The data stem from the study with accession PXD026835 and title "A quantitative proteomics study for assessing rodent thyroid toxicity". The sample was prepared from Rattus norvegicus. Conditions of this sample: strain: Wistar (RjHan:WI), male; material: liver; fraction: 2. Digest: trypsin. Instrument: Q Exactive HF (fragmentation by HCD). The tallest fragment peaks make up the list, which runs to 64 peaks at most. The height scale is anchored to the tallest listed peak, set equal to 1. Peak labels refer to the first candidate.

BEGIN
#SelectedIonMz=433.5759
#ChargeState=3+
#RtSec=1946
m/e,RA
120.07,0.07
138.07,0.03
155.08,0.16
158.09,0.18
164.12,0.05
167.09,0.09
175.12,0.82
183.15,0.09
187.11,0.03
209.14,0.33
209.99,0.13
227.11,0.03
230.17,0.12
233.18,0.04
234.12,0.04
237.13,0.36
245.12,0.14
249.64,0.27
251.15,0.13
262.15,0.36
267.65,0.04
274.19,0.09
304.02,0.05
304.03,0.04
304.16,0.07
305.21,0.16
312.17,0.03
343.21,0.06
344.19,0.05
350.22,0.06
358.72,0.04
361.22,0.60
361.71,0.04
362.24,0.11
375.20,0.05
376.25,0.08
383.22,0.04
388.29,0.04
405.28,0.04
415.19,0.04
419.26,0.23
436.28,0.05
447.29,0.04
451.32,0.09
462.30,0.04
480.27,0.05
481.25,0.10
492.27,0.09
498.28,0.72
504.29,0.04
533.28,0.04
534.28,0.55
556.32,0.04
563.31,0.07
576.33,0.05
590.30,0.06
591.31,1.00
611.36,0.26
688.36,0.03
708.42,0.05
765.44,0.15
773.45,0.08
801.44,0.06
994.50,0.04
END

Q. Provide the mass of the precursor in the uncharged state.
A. Evaluating 3 × (m/z − 1.00728) gives 1297.706 Da.

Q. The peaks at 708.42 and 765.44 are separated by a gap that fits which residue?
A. The match is glycine (G): gap 57.02, residue mass 57.02.

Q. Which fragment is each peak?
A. 175.12 [y1 +R], 262.15 [y2 +S], 361.22 [y3 +V], 498.28 [y4 +H], 249.64 [y4^2], 611.36 [y5 +L], 708.42 [y6 +P], 765.44 [y7 +G], 383.22 [y7^2], 362.24 [b1 +[+304.2071]-G], 419.26 [b2 +G], 534.28 [b3 +D], 591.31 [b4 +G], 688.36 [b5 +P], 801.44 [b6 +L], 158.09 [y1-NH3], 245.12 [y2-NH3], 343.21 [y3-H2O], 344.19 [y3-NH3], 480.27 [y4-H2O], 481.25 [y4-NH3], 563.31 [a4], 773.45 [a6], 155.08 [internal GP], 187.11 [internal VS], 209.14 [internal HV-CO], 237.13 [internal HV], 251.15 [internal LH], 350.22 [internal LHV], 305.21 [whole tag]

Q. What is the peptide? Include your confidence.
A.
- [+304.2071]-GGDGPLHVSR, confident, 99%

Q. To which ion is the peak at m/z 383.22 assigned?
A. m/z 383.22 is identified as y7^2, representing the last 7 residues (GPLHVSR), charge 2+.

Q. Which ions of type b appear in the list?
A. b1, b2, b3, b4, b5 and b6.

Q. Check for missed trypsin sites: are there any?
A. Zero.

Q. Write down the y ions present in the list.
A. y1, y2, y3, y4, y5, y6 and y7.